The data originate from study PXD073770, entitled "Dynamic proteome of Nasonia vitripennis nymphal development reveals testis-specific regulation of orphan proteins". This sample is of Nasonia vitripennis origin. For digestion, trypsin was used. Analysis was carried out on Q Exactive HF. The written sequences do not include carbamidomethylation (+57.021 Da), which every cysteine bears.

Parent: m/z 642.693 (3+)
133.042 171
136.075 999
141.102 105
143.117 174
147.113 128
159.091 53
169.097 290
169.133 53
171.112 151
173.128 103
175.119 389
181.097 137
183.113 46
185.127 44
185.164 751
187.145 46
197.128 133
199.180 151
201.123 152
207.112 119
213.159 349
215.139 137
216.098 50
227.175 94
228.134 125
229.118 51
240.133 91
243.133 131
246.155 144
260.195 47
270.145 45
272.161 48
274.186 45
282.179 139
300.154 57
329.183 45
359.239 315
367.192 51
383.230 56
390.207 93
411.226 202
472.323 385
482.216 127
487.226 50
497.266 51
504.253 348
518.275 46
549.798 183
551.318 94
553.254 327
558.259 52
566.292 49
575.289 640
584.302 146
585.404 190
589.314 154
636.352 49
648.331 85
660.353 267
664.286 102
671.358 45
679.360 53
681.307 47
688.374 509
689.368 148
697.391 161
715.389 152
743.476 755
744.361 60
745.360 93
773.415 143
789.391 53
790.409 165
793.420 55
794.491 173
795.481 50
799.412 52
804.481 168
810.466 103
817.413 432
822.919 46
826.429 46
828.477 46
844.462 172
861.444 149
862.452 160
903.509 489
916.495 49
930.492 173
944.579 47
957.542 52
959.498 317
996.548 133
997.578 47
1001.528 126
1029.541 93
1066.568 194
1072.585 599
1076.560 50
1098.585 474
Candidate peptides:
* ISSVQSIIPALELANSQR (prob. 99%)
Modifications: none | Molecular formula: C83H144N24O28 | Source protein: Heat shock protein 60 (100114031, A0A7M7G1E7) | Residues: 248-265 | Taxon: Nasonia vitripennis | Observed mass: 1925.057 Da | Stretches of unproven order: I1-S2, S3-I7, S16-Q17
Interpreted peaks: y5+ (575.289); y6+ (688.374); y10+ (1098.585); y7+ (817.413); y1+ (175.119); y4+ (504.253); y10++ (549.798); y8+ (930.492); b7-H2O+ (697.391); b2+ (201.123); b7+ (715.389); b6-H2O+ (584.302); int(IPA) (282.179); y9+ (1001.528); a2+ (173.128); b8-H2O+ (810.466); y3+ (390.207); y5-NH3+ (558.259); y7-H2O+ (799.412); b5-H2O+ (497.266); y4-NH3+ (487.226); b8+ (828.477); b2-H2O+ (183.113); b3-H2O+ (270.145); int(QSI) (329.183); y6-NH3+ (671.358)
Looks chimeric with: VGLTNYAAAYCTGLLLAR (3+, m/z 643.01): y2+ (246.155); y3+ (359.239); y4+ (472.323); y5+ (585.404); b6+ (648.331); y7+ (743.476); b8+ (790.409); b9+ (861.444); y8+ (903.509); y9+ (1066.568)